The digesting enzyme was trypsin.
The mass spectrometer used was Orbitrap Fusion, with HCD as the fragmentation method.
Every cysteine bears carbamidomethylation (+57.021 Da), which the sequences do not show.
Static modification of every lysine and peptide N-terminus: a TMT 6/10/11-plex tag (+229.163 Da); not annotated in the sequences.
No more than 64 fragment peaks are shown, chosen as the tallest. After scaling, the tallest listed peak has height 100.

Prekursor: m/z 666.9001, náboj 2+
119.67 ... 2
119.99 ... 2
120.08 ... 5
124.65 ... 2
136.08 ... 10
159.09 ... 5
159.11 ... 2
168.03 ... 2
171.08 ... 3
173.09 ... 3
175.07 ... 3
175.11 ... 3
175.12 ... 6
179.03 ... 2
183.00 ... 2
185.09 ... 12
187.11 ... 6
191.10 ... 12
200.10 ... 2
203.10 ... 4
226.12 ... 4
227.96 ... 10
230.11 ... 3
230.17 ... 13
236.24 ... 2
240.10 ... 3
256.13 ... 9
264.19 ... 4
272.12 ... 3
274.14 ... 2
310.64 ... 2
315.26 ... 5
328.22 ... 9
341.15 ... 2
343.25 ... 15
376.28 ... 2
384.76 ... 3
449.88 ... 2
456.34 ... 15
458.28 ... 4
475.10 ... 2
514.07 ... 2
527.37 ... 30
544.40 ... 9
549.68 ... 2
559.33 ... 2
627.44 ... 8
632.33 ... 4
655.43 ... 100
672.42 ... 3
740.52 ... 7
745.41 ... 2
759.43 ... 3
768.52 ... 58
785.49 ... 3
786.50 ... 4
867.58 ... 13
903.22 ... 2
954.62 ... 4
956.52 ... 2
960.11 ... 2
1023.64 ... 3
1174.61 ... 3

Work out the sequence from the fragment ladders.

Since the precursor at m/z 666.9001 has charge 2+, its neutral mass is 1331.786 Da.

b ladder (N-terminus first), start = proton (1.007):
b1 343.25: +342.24 = L/I with the terminal +229.16
b2 456.34: +113.09 = L/I
b3 527.37: +71.03 = A
b4 655.43: +128.06 = Q
b5 768.52: +113.09 = L/I
b6 867.58: +99.06 = V
b7 954.62: +87.04 = S
Difference between MH+ less water and the last b ion: 360.16 = a gap, left open

Putting the steps together: LLAQLVS[gap 360.16]. This is not a full sequence. L = Leu or Ile.

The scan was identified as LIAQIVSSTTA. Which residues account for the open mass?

STTA weighs 360.164, for the gap of 360.16.
Whole peptide: calculated 1331.786 Da, measured 1331.786.

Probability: 99%
Marked peaks:
ion	m/z
b4	655.43
b5	768.52
b3	527.37
b1	343.25
b2	456.34
cleaved tag	230.17
b6	867.58
int. TT-H2O	185.09
y2	191.10
a4	627.44
a5	740.52
int. VS	187.11
a1	315.26
int. TT	203.10
b7	954.62
y2-H2O	173.09
int. SS	175.07
b8-H2O	1023.64
int. TT-CO	175.11
int. AQ	200.10
int. VS-CO	159.11
y3-H2O	274.14